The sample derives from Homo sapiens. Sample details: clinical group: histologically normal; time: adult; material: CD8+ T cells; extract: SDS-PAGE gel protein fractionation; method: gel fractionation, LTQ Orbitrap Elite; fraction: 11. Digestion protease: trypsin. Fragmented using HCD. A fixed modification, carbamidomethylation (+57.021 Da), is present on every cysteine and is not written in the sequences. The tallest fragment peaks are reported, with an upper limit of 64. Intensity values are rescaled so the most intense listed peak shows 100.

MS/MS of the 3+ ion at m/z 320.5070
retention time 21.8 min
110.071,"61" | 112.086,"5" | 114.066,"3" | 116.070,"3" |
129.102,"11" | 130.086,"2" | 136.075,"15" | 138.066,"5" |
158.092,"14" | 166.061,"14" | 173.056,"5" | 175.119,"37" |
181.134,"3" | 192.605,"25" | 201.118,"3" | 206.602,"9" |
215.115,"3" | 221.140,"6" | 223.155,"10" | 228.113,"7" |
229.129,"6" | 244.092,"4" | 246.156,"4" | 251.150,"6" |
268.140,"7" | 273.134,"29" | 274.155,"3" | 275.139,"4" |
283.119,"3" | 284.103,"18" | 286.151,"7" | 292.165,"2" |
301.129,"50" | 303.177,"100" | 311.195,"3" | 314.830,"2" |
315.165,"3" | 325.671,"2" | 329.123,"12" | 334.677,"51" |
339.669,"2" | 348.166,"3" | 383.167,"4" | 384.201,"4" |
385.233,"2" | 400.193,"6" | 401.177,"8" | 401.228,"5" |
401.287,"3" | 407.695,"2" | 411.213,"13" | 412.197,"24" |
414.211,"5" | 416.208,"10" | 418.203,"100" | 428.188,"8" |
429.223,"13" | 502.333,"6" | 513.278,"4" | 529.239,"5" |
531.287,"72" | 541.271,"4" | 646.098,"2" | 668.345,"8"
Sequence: KYHIDGAR, probability 99%
Modified residues: none; Monoisotopic mass: 958.4985 Da; Error: +0.7 ppm; Intensity explained: 81%; Backbone bonds with an ion: 7 of 7; Species: Homo sapiens; Residues the ladder does not order: none
Identified fragments: 110.071 H immonium | 112.086 R-NH3 immonium | 136.075 Y immonium | 158.092 y1-NH3 | 173.056 int(DG) | 175.119 y1 | 206.602 b3-NH3++ | 215.115 b3++ | 223.155 int(HI-CO) | 229.129 y2-NH3 | 244.092 int(DGA) | 246.156 y2 | 251.150 int(HI) | 273.134 int(YH-CO) | 274.155 b2-H2O | 275.139 b2-NH3 | 286.151 y3-NH3 | 292.165 b2 | 301.129 int(YH) | 303.177 y3 | 314.830 precursor-NH3+++ | 325.671 y6-H2O++ | 334.677 y6++ | 400.193 y4-H2O | 401.177 y4-NH3 | 401.228 a3 | 407.695 y7-NH3++ | 411.213 b3-H2O | 412.197 b3-NH3 | 414.211 int(YHI) | 416.208 y7++ | 418.203 y4 | 429.223 b3 | 513.278 y5-H2O | 529.239 int(YHID) | 531.287 y5 | 668.345 y6